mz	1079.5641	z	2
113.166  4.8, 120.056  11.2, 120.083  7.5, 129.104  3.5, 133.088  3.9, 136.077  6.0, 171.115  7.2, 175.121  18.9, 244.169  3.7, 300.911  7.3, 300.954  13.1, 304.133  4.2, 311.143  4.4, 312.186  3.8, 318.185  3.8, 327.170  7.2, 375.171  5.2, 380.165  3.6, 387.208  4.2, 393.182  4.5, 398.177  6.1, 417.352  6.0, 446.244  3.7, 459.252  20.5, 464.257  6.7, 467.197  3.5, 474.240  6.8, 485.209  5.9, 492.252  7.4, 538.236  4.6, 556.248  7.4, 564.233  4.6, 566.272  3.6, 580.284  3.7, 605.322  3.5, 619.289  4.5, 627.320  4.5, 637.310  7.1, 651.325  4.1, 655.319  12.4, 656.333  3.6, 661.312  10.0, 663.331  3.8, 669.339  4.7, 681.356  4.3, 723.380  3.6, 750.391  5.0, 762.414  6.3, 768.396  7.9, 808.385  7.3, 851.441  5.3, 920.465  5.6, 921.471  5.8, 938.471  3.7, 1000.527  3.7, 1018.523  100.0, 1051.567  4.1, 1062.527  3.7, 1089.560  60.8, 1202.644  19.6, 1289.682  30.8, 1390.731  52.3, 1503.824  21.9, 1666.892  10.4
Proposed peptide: VASSFYITSLAPLFSDFHR
Conf.: 99%
PTMs: none
Molecular formula: C102H148N24O28
Theoretical neutral mass: 2157.0895 Da
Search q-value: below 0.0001
From protein: TetR/AcrR family transcriptional regulator (C122C_1525, A0A9Q3SWI6)
Position in protein: 153-171
Taxon: Leuconostoc gasicomitatum
Measured neutral mass: 2157.114 Da
Order taken from the database: V1-A2, S3-F5, S15-D16
Ions assigned: y8+ (1018.52), y9+ (1089.56), y12+ (1390.73), y11+ (1289.68), y13+ (1503.82), y3+ (459.25), y10+ (1202.64), y1+ (175.12), b6+ (655.32), y14+ (1666.89), y5+ (661.31), b7+ (768.40), imm F (120.08), b5+ (492.25), y6+ (808.39), b2+ (171.12), b4-H2O+ (327.17), b6-H2O+ (637.31), b5-H2O+ (474.24), a5+ (464.26), int(SFY) (398.18), imm Y (136.08), int(SSFY) (485.21), y7+ (921.47), b8-H2O+ (851.44), b7-H2O+ (750.39), int(ASSF) (393.18), a6+ (627.32), int(FY) (311.14), b10-H2O+ (1051.57), y2+ (312.19), b9-H2O+ (938.47), int(SFY-H2O) (380.17)

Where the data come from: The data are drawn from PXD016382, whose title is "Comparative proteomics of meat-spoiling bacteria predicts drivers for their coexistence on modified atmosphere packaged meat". Recorded for this sample: material: bacterial cells; medium: meat simulation medium; time: exponential growth phase. The sample was digested using trypsin. The instrument in this experiment was Q Exactive HF-X; ions were fragmented by HCD.